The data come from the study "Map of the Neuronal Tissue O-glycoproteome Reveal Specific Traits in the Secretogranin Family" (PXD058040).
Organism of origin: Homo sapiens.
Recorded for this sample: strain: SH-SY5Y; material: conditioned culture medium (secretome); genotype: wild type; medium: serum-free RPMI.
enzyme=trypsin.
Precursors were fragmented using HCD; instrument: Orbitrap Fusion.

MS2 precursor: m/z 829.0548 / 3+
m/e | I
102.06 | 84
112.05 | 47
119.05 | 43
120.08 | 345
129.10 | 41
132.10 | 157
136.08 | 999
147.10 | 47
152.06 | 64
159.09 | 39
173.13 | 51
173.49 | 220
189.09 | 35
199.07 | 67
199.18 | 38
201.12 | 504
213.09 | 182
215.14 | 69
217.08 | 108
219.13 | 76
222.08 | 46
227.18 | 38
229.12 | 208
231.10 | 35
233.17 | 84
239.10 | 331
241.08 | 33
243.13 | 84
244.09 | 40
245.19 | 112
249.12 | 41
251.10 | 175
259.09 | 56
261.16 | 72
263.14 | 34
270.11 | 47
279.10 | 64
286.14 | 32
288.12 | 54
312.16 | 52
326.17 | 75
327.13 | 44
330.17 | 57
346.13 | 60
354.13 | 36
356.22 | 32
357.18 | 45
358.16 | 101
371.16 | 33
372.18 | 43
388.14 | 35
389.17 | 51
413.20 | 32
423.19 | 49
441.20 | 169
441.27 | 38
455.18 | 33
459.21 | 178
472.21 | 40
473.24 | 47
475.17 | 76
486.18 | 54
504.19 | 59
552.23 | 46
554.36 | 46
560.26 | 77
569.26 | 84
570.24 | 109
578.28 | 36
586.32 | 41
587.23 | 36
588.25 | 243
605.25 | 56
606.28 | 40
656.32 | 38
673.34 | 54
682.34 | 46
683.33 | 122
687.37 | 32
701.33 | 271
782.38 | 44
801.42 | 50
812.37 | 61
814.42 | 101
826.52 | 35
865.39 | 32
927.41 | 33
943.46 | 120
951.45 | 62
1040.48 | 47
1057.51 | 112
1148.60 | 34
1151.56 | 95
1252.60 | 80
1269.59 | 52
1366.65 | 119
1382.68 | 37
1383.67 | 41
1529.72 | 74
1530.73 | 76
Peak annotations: y2 +YG (239.10); y3 +D (354.13); y4 +T (455.18); b2 +LS (201.12); b3 +E (330.17); b4 +E (459.21); b5 +E (588.25); b6 +I (701.33); b7 +L (814.42); b8 +E (943.46); b9 +N (1057.51); b11 +PD (1269.59); b12 +L (1382.68); b13 +F (1529.72); b3-H2O (312.16); b4-H2O (441.20); b5-H2O (570.24); b6-H2O (683.33); b9-NH3 (1040.48); a2 (173.13); a6 (673.34); internal TS (189.09); internal SE-H2O (199.07); internal IL-CO (199.18); internal PD (213.09); internal LT (215.14); internal SE (217.08); internal IL (227.18); internal DL (229.12); internal EE-CO (231.10); internal LF-CO (233.17); internal EE-H2O (241.08); internal EI (243.13); internal EN (244.09); internal DY-CO (251.10); internal EE (259.09); internal LF (261.16); internal SEA-H2O (270.11); internal DY (279.10); internal SEA (288.12); internal PDL (326.17); internal NPD (327.13); internal SEE (346.13); internal EIL (356.22); internal LEN (357.18); internal EEI (372.18); internal EEE (388.14); internal TSEA (389.17); internal PDLF (473.24); internal SEEE (475.17); internal PDLFL (586.32); internal PDLFLT (687.37); immonium E (102.06); immonium F (120.08); immonium Y (136.08); b12 isotope (1383.67); b13 isotope (1530.73)
Putative peptide: LSEEEILENPDLFLTSEATDYG (confidence 0.99)
Chemical formula: C109H165N23O43 | Monoisotopic mass: 2484.1432 Da | Matched intensity: 71% | Cleavages seen: 14 of 21 | Organism: Homo sapiens | Termini: one end was not made by the enzyme | Stretches of unproven order: L1-S2, P10-D11, L14-A18, Y21-G22